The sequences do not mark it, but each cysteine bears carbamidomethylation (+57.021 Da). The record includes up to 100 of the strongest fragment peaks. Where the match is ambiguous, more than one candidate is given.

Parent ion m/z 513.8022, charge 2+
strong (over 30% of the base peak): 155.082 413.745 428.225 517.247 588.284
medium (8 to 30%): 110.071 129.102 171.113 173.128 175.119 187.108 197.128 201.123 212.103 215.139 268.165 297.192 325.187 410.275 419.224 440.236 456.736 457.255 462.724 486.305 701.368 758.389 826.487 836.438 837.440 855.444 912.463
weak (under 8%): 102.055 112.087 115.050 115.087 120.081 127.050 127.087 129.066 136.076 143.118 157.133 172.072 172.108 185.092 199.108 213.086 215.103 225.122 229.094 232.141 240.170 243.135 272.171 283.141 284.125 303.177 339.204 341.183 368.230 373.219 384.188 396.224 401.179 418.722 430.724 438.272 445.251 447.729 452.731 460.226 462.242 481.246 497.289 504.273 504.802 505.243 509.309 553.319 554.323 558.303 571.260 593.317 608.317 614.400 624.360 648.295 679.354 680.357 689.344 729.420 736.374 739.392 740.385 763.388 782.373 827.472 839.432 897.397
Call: LSPDKLTPR 0.99
Mods: none
Molecular formula: C45H79N13O14
Calculated monoisotopic mass: 1025.5869 Da
Error: +2.8 ppm
Share of listed intensity explained: 16%
Precursor neutral mass: 1025.590 Da
Order not fixed by the main ion series: none
Fragment annotation: y1 175.119, y2 272.171, y3 373.219, y4 486.305, y5 614.400, y6 729.420, y7 826.487, y7++ 413.745, y8++ 457.255, b2 201.123, a2 173.128, precursor-H2O++ 504.802, imm. R-NH3 112.087
Likely also present: IGPGIAGGNNR/2 at m/z 513.28, with b2 171.113, b3 268.165, b4 325.187, b5 438.272, y4 460.226, b6 509.309, y5 517.247, y6 588.284, y7 701.368, y8 758.389, y9 855.444, y10 912.463

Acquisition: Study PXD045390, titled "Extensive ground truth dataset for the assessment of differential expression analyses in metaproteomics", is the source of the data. Proteins were digested with trypsin. The instrument in this experiment was Orbitrap Exploris 480; ions were fragmented by HCD.